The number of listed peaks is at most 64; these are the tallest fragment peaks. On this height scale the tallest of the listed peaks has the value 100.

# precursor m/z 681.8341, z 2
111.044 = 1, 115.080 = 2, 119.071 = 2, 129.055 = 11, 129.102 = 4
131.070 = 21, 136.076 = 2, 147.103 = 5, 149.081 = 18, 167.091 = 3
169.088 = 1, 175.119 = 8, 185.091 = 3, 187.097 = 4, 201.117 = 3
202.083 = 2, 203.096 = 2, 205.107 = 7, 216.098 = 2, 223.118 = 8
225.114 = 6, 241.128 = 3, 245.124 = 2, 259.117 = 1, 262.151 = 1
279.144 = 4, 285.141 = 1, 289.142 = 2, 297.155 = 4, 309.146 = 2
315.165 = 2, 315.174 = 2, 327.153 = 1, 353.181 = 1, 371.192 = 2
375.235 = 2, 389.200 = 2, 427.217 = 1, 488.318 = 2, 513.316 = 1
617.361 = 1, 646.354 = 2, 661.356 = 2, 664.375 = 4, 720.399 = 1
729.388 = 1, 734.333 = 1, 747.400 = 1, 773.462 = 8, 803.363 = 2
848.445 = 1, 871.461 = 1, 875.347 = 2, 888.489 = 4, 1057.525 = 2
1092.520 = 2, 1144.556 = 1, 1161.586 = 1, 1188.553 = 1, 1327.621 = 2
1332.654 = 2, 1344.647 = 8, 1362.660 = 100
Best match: SNSGEDREILSR
P(correct): 90%
Other candidates: none
Mods: none | Elemental formula: C53H91N19O23 | Error: +0.1 ppm | Bonds covered: 8 of 11 | Protein: Spatacsin C-terminal domain-containing protein (LOC112288036, A0A2K1JYX4) | Protein positions: 2762-2773 | Residues whose order the peaks leave open: S1-N2, S3-E5
Peak identities: {"1362.660": "parent", "175.119": "y1", "773.462": "y6", "888.489": "y7", "202.083": "b2", "375.235": "y3", "1057.525": "y9-17", "488.318": "y4", "875.347": "b8", "245.124": "y2-17", "262.151": "y2", "1188.553": "b11", "871.461": "y7-17", "617.361": "y5", "1161.586": "y10", "1144.556": "y10-17"}

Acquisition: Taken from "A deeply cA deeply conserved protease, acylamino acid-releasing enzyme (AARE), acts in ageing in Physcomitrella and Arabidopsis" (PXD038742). Conditions of this sample: organism: Physcomitrella patens. Digestion protease: trypsin. Tandem mass spectra were obtained on Q Exactive.